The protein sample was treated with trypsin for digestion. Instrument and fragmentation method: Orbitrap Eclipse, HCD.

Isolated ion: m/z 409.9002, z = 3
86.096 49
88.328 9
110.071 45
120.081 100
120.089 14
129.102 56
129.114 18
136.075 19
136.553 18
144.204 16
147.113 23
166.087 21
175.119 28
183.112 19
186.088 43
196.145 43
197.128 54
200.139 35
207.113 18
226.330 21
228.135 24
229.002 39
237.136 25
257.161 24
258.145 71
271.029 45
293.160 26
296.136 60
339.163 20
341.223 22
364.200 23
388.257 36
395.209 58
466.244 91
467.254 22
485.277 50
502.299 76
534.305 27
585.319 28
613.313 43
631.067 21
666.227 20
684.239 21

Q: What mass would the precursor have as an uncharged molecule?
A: That works out to 1226.679 Da: (m/z − 1.00728) × 3.

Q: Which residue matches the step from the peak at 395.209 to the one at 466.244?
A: The peaks are 71.035 apart, matching alanine (A) with residue mass 71.037.

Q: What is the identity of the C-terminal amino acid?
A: The residue is lysine (K).

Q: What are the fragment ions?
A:
mz,ion
147.113,y1 +K
388.257,y3 +LQ
502.299,y4 +N
296.136,b3 +GTH
395.209,b4 +V
466.244,b5 +A
613.313,b6 +F
129.102,y1-H2O
257.161,y2-H2O
258.145,y2-NH3
485.277,y4-NH3
585.319,a6
200.139,int LN-CO
228.135,int LN
237.136,int HV
341.223,int LNL
86.096,L/I immonium
110.071,H immonium
120.081,F immonium

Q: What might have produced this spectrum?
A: GTHVAFLNLQK - 0.99

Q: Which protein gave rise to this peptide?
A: TBC1 domain family member 31 (TBC1D31, Q96DN5), residues 454 to 464.

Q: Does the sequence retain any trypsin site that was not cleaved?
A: None were missed.

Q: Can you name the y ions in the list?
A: y1, y3 and y4.